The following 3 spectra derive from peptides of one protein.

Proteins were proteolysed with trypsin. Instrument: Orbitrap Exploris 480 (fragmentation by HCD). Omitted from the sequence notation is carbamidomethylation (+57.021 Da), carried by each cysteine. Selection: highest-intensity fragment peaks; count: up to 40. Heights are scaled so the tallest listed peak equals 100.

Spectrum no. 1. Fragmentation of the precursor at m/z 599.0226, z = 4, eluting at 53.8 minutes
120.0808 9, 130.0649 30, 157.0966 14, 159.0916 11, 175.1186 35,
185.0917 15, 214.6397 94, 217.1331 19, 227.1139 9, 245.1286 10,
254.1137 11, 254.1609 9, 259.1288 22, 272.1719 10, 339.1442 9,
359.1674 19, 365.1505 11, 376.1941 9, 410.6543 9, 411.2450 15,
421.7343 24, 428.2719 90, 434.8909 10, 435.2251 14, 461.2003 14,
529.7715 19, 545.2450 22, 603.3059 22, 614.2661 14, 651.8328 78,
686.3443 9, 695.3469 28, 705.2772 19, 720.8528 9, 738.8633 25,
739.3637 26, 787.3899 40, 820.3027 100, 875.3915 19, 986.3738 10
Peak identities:
ion	m/z
imm F	120.0808
internal-PS-CO	157.0966
imm W	159.0916
y1	175.1186
internal-PS	185.0917
y3++	214.6397
internal-PF-CO	217.1331
b2-NH3	227.1139
internal-PF	245.1286
internal-PR	254.1609
b3	359.1674
b6++	410.6543
y3-NH3	411.2450
y6++	421.7343
y3	428.2719
y10+++	434.8909
y10+++ iso1	435.2251
internal-PFTD	461.2003
y8++	529.7715
b4	545.2450
y9++	603.3059
y10++	651.8328
y11-H2O++	686.3443
y11++	695.3469
b5	705.2772
y12++	738.8633
y12++ iso1	739.3637
y13++	787.3899
b6	820.3027
b8-H2O	986.3738
Peptide candidates:
* SRDWCDPSSPFTDLWDPRR, 0.99

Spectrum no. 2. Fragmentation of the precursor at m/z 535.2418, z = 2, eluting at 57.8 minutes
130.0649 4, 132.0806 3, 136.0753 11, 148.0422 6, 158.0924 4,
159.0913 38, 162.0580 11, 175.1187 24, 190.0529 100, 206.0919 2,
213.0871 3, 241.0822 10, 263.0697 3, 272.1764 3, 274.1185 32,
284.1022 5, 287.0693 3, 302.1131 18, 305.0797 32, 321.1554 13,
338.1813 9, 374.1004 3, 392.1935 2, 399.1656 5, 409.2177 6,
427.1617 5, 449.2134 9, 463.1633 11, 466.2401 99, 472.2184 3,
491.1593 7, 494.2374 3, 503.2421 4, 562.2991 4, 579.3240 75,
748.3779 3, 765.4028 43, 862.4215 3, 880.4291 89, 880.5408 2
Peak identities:
ion	m/z
imm Y	136.0753
y1-NH3	158.0924
imm W	159.0913
a1	162.0580
y1	175.1187
b1	190.0529
b2-CH4SO	241.0822
internal-DW-CO	274.1185
b2-H2O	287.0693
internal-DW	302.1131
b2	305.0797
y2-NH3	321.1554
y2	338.1813
y3-NH3	392.1935
y3	409.2177
b3-CH4SO	427.1617
y4-NH3	449.2134
a3	463.1633
y4	466.2401
internal-DWIG	472.2184
b3	491.1593
precursor-CH4SO++	503.2421
y5-NH3	562.2991
y5	579.3240
y6-NH3	748.3779
y6	765.4028
y7-H2O	862.4215
y7	880.4291
Peptide candidates:
* (ac)-M(ox)DWIGAYR, 0.99

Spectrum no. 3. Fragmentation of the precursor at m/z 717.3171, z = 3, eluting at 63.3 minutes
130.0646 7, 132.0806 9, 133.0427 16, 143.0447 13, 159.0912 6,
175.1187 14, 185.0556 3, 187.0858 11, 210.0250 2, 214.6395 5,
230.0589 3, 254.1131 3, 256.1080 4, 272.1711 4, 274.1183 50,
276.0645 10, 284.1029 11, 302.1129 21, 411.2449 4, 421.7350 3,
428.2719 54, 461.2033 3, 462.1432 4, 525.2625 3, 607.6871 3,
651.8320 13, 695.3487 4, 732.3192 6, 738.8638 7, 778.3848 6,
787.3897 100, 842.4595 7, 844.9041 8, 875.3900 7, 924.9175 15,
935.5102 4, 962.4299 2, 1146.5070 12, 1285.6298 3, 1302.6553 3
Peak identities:
ion	m/z
imm C(cam)	133.0427
imm W	159.0912
y1	175.1187
y3++	214.6395
a2	274.1183
internal-CD	276.0645
b2-H2O	284.1029
b2	302.1129
y3-NH3	411.2449
y6++	421.7350
y3	428.2719
internal-PFTD	461.2033
b3	462.1432
y10++	651.8320
y11++	695.3487
y12++	738.8638
y13-H2O++	778.3848
y13++	787.3897
y6	842.4595
y14++	844.9041
y15++	924.9175
y10-NH3	1285.6298
y10	1302.6553
Peptide candidates:
* DWCDPSSPFTDLWDPRR, 0.99

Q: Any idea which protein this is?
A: Seed maturation protein PM31 (PM31, Q9XET1, Glycine max).

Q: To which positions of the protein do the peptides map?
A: MDWIGAYR (1-8), SRDWCDPSSPFTDLWDPRR (13-31), DWCDPSSPFTDLWDPRR (15-31).

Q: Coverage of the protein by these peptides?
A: Of the 153 residues in the protein, the peptides cover 27, or 18%.